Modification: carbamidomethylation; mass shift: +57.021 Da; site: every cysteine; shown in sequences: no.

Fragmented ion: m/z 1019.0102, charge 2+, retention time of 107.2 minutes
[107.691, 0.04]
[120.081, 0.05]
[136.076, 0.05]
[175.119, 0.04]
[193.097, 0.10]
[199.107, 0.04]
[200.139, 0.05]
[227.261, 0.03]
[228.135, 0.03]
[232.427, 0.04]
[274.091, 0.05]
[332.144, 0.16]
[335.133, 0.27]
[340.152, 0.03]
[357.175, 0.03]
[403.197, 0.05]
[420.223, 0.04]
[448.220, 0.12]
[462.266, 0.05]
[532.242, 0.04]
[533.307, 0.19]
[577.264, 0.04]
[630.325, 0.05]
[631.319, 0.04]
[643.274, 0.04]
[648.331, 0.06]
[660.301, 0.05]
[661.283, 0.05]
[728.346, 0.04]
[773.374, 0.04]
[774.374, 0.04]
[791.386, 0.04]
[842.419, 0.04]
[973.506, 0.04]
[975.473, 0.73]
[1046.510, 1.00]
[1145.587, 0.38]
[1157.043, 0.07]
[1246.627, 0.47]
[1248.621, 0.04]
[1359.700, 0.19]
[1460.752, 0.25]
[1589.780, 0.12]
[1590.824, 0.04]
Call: GYNIETLTVAPTEDASLSR (firm)
PTMs: none
Error: -0.2 ppm
Explained intensity: 85%
Bonds covered: 12 of 18
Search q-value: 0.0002
Observed mass: 2036.006 Da
Labelled peaks: 175.119 is y1, 462.266 is y4, 533.307 is y5, 648.331 is y6, 975.473 is y9, 1046.510 is y10, 1145.587 is y11, 1246.627 is y12, 1359.700 is y13, 1460.752 is y14, 1589.780 is y15, 335.133 is b3, 448.220 is b4, 577.264 is b5, 791.386 is b7, 630.325 is y6-H2O, 660.301 is b6-H2O, 661.283 is b6-NH3, 773.374 is b7-H2O, 774.374 is b7-NH3, 973.506 is b9-H2O, 193.097 is a2, 420.223 is a4, 199.107 is internal PT, 200.139 is internal NI-CO, 228.135 is internal NI, 357.175 is internal NIE, 136.076 is Y immonium

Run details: Peptides were produced with trypsin as the protease. For these measurements the instrument was Q Exactive HF and fragmentation was done by HCD.